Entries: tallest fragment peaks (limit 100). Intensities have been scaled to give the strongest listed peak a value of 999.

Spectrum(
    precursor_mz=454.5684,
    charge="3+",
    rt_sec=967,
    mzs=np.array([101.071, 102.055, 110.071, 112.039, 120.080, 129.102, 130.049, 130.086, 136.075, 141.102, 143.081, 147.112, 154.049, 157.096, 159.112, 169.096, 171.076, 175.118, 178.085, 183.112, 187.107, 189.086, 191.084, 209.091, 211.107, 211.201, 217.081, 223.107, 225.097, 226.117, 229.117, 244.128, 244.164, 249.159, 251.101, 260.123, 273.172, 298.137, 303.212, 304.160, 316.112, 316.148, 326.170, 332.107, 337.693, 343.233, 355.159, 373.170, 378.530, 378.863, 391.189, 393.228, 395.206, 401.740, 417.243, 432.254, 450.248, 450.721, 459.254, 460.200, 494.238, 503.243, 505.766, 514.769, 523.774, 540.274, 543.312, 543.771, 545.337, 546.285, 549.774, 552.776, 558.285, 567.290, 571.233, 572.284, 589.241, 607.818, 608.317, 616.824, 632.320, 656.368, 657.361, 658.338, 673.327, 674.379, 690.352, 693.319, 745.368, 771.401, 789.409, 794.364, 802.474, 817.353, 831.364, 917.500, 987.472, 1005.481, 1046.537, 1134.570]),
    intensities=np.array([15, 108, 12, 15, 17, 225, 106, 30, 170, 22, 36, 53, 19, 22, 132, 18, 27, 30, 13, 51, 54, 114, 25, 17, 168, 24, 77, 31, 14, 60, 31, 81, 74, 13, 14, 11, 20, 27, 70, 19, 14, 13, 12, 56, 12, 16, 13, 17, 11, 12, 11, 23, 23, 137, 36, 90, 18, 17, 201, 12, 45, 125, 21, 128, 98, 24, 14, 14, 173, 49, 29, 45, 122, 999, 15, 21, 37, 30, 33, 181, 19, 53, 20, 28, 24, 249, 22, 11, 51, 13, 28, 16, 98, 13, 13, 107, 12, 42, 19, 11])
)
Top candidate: [Acetyl]-SVSEDKELERK (prob. 99%)
Molecular formula: C56H96N16O23
Precursor mass error: -0.0 ppm
Share of listed intensity explained: 72%
Bonds covered: 10 of 10
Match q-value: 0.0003
Protein: Calcyphosin-like protein (LOC116299150, A0A6P8ICR7)
Residues: 2-12
Peak annotations:
m/z 102.055: a1
m/z 129.102: y1-H2O
m/z 130.049: b1
m/z 130.086: y1-NH3
m/z 147.112: y1
m/z 159.112: internal VS-CO
m/z 169.096: internal VS-H2O
m/z 187.107: internal VS
m/z 189.086: internal SE-CO
m/z 211.107: b2-H2O
m/z 217.081: internal SE
m/z 229.117: b2
m/z 244.128: internal DK
m/z 273.172: y4^2
m/z 298.137: b3-H2O
m/z 303.212: y2
m/z 316.148: b3
m/z 332.107: internal SED
m/z 337.693: y5^2
m/z 355.159: internal EDK-H2O
m/z 373.170: internal EDK
m/z 378.530: y9^3
m/z 378.863: y9^3+i
m/z 393.228: y6-NH3^2
m/z 401.740: y6^2
m/z 432.254: y3
m/z 450.248: y7-H2O^2
m/z 459.254: y7^2
m/z 460.200: internal SEDK
m/z 514.769: y8-H2O^2
m/z 523.774: y8^2
m/z 545.337: y4
m/z 558.285: y9-H2O^2
m/z 567.290: y9^2
m/z 607.818: y10-H2O^2
m/z 608.317: y10-NH3^2
m/z 616.824: y10^2
m/z 656.368: y5-H2O
m/z 674.379: y5
m/z 802.474: y6
m/z 817.353: b7
m/z 917.500: y7
m/z 1046.537: y8

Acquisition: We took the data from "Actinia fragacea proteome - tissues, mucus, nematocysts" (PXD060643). Sample origin: Actinia fragacea. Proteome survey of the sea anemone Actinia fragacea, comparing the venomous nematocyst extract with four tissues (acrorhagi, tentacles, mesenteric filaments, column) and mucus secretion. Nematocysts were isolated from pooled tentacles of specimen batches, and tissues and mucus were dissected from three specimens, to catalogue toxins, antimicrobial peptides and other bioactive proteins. The sample: extract: SDT buffer protein extract, trypsin digest. Protease for the digest: trypsin. What were the spectra measured on? Q Exactive HF.